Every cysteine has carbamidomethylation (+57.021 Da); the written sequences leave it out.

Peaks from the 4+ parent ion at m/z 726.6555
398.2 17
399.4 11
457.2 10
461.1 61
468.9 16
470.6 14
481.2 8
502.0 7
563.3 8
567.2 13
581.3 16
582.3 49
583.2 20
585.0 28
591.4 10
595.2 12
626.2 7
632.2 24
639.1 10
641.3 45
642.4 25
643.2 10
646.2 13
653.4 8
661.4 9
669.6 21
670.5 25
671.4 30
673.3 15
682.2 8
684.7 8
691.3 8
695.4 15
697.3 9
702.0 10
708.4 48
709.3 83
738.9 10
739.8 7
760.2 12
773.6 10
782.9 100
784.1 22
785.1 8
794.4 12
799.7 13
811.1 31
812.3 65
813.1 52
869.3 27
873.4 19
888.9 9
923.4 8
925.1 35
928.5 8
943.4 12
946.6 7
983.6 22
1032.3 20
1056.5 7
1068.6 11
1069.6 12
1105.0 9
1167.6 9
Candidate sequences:
* EASPLQSLLEVLGLLGGVAMMVLIAHLE (firm)
Chemical formula: C131H223N31O38S2 | Mass error: +0.6 ppm | Backbone bonds with an ion: 12 of 27 | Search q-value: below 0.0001 | Protein: Zinc transporter SLC39A7 (Slc39a7, Q31125) | Position in protein: 449-476 | Taxon: Mus musculus
Assignments: y4+ at 468.9, y5+ at 582.3, y6+ at 695.4, y7+ at 794.4, y9+ at 1056.5, y16++ at 812.3, y17++ at 869.3, b6+ at 626.2, b10+ at 1068.6, b11+ at 1167.6, b15++ at 782.9, b16++ at 811.1, b18++ at 888.9, b22++ at 1105.0, y5+ 13C at 583.2

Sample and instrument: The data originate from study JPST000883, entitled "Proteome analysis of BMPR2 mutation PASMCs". The sample material stems from Mus musculus. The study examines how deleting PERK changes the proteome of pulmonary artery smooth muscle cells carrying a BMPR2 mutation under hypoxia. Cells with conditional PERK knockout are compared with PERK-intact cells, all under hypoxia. Sample details: material: pulmonary artery smooth muscle cells; genotype: BMPR2 mutant, PERK conditional knockout; treatment: hypoxia. The protease used was trypsin. Instrument of acquisition: Orbitrap Fusion ETD. Low-resolution MS/MS; allow 0.5 m/z on fragment masses.